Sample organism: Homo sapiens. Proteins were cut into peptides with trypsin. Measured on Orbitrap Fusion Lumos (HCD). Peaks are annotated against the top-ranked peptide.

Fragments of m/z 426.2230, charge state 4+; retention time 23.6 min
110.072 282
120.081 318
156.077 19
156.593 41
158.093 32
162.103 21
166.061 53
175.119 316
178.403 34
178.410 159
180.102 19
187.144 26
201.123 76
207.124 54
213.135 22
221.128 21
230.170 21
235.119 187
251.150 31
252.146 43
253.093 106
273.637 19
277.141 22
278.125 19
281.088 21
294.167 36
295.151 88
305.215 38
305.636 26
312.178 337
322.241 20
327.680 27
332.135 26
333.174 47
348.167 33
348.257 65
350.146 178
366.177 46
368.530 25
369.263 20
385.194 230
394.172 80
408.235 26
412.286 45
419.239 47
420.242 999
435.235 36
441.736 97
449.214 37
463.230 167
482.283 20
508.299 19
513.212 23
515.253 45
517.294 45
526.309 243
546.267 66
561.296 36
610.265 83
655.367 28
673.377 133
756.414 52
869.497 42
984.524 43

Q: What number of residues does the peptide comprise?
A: The peptide has 11 residues.

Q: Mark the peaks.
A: 175.119 = y1 +R, 312.178 = y2 +H, 156.593 = y2²⁺, 213.135 = y3²⁺ +I, 526.309 = y4 +T, 673.377 = y5 +F, 420.242 = b1 +(tmtpro)-D, 517.294 = b2 +P, 327.680 = b3²⁺ +H, 385.194 = b4²⁺ +D, 441.736 = b5²⁺ +L, 515.253 = b6²⁺ +M(ox), 158.093 = y1-NH3, 294.167 = y2-H2O, 295.151 = y2-NH3, 408.235 = y3-NH3, 508.299 = y4-H2O, 655.367 = y5-H2O, 756.414 = y6-CH4SO, 869.497 = y7-CH4SO, 984.524 = y8-CH4SO, 207.124 = int PH-CO, 235.119 = int PH, 251.150 = int IH, 253.093 = int HD, 350.146 = int PHD, 366.177 = int HDL, 463.230 = int PHDL, 513.212 = int HDLM(ox), 610.265 = int PHDLM(ox), 110.072 = imm. H, 120.081 = imm. F, 305.215 = tag ion

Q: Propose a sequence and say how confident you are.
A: (tmtpro)-DPHDLM(ox)FTIHR
Estimated probability: 99%
Other possibilities: none

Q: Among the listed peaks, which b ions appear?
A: b1, b2, b3, b4, b5 and b6.